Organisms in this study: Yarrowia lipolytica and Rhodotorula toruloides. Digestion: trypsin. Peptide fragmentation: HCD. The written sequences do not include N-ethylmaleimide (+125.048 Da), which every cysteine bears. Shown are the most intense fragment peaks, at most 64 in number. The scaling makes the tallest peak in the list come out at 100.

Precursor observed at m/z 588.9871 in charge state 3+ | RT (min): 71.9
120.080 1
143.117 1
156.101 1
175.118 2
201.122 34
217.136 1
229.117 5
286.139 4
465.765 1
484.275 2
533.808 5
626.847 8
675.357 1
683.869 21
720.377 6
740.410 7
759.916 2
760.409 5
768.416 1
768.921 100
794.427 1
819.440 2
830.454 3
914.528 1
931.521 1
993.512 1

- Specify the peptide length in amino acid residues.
  A total of 15 residues.

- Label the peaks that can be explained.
  175.12 is y(1) | 484.28 is y(8)^2 | 533.81 is y(9)^2 | 626.85 is y(10)^2 | 683.87 is y(11)^2 | 740.41 is y(12)^2 | 768.92 is y(13)^2 | 229.12 is b(2) | 286.14 is b(3) | 675.36 is y(11)-17^2 | 759.92 is y(13)-18^2 | 760.41 is y(13)-17^2 | 201.12 is a(2)

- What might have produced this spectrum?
  DIGLNWVILGHSERR
Certainty: firm, 99%

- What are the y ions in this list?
  y1, y8, y9, y10, y11, y12 and y13.

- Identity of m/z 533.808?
  m/z 533.808 is assigned as y(9)^2, that is, the last 9 residues (VILGHSERR), charge 2+.

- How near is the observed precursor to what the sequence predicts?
  We calculate m/z 588.9883, so the error is -2.1 ppm.